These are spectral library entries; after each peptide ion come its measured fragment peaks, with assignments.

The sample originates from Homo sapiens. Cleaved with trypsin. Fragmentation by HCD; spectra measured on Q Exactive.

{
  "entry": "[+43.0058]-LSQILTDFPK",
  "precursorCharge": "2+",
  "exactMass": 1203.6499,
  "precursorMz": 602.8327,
  "m_z": [129.102,244.166,157.097,115.087,341.145,216.098,143.081,720.394,391.234,147.113,226.155,201.123,234.145,354.176,298.140,272.124,618.384,199.072,607.308,311.171,133.086,130.086,120.081,173.129,329.182,181.061,244.129,243.145,418.839,226.119,833.478,454.230,159.092,197.128,129.111,342.746,485.274,372.188,229.119,731.467,347.228,651.093,183.113,312.155,359.155,254.149,386.846,519.200,367.235,216.134,862.605,226.217,675.661,198.087,397.914,155.118,330.166,324.380,125.108,261.567,217.080,168.657,209.927,175.119],
  "ab": [100,63,51,51,48,38,37,30,25,24,21,21,18,15,15,14,13,13,8,8,8,8,7,7,7,7,7,7,6,6,6,6,6,6,6,5,5,5,5,5,5,5,5,5,5,5,4,4,4,4,4,4,4,4,4,3,3,3,3,3,3,3,3,3],
  "label": ["a1+","y2+","b1+","","","int SQ","","y6+","y3+","y1+","y2-H2O+","","","b3-H2O+","","","","int TD-H2O","y5+","int SQI-H2O","","y1-NH3+","imm F","","int SQI","","b2+","","","b2-H2O+","y7+","","","","","","b4+","b3+","","","","","","int LTD-H2O","","","","","","a2+","","","","int SQ-H2O","","","int LTD","","","","int TD","","",""]
}
Match confidence: 90%